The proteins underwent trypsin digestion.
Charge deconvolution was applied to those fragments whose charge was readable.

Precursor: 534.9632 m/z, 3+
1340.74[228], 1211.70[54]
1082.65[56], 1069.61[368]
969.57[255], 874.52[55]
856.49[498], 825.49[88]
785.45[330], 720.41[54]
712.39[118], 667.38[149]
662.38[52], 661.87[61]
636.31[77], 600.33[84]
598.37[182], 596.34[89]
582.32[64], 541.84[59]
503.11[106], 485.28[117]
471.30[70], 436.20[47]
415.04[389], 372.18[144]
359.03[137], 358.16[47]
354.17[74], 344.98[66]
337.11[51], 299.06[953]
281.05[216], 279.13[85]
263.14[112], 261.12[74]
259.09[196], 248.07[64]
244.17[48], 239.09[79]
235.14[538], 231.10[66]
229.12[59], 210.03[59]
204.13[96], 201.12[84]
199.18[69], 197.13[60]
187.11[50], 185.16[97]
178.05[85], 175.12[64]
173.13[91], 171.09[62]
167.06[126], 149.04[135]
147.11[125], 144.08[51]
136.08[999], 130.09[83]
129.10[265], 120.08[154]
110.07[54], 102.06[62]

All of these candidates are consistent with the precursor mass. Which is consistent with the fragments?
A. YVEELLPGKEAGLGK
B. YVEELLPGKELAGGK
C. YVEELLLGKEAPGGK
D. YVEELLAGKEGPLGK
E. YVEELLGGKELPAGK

D
Compare the matched b and y ions: 11 for A, 11 for B, 11 for C, 14 for D and 11 for E.

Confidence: 99%
Ion assignments:
y1	147.11
y2	204.13
y5	471.30
y6	600.33
y8	785.45
y9	856.49
y10	969.57
y10 2+	485.28
y11	1082.65
y11 2+	541.84
y12	1211.70
y13	1340.74
y14 2+	720.41
b2	263.14
y1-H2O	129.10
y1-NH3	130.09
y2-NH3	187.11
y6-H2O	582.32
y13-H2O 2+	661.87
a2	235.14
internal VE-CO	201.12
internal VE	229.12
internal EE-CO	231.10
internal EE	259.09
internal EEL-H2O	354.17
internal VEE	358.16
internal EEL	372.18
E immonium	102.06
Y immonium	136.08